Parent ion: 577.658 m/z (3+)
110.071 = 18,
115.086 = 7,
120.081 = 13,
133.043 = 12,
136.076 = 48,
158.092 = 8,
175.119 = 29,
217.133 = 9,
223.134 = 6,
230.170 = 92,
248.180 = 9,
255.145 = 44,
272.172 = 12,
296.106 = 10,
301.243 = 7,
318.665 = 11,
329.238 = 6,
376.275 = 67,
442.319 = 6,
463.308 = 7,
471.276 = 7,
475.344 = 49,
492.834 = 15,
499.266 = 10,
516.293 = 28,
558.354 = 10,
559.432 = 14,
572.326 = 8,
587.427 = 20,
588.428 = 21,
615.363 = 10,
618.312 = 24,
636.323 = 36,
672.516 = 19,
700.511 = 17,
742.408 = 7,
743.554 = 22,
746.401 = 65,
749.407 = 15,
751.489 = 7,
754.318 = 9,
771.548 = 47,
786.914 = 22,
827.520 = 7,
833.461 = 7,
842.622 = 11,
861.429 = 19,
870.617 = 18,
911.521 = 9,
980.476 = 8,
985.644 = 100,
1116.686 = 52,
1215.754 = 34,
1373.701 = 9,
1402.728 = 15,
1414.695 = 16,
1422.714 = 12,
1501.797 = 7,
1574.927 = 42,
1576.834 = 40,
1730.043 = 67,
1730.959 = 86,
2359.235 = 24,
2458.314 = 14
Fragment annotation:
- 133.043: immonium C(cam)
- 136.076: immonium Y
- 230.170: cleaved tag
- 376.275: y1
- 471.276: b3-H2O
- 475.344: y2
- 572.326: b4-CH4SO
- 588.428: y3
- 618.312: b4-H2O
- 636.323: b4
- 749.407: b5
- 751.489: y4
- 911.521: y5
- 980.476: b7
- 1730.959: parent
First choice: (+229.16)-TGTM(+15.99)LAC(+57.02)YLVK(+229.16) - very high
Molecular formula: C71[13C]8H133N15[15N]2O21S2
Calculated mass: 1729.9512 Da
Backbone bonds with an ion: 7 of 10
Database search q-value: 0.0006
Measured neutral mass: 1729.952 Da
Residues whose order the peaks leave open: T1-M4

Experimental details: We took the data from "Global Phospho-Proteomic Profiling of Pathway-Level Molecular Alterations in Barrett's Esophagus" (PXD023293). In terms of species, the sample is from Homo sapiens. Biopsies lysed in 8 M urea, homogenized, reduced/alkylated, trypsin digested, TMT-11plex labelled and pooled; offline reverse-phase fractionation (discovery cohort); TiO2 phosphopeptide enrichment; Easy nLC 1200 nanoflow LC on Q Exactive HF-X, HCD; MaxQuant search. The sample: material: esophageal biopsy; multiplexed: Barrett's esophagus, paired adjacent normal and non-Barrett's control biopsies. For digestion, trypsin was used. The instrument was Q Exactive HF-X. Multiply charged fragments may be listed at their singly charged m/z, since the data were charge-deconvoluted.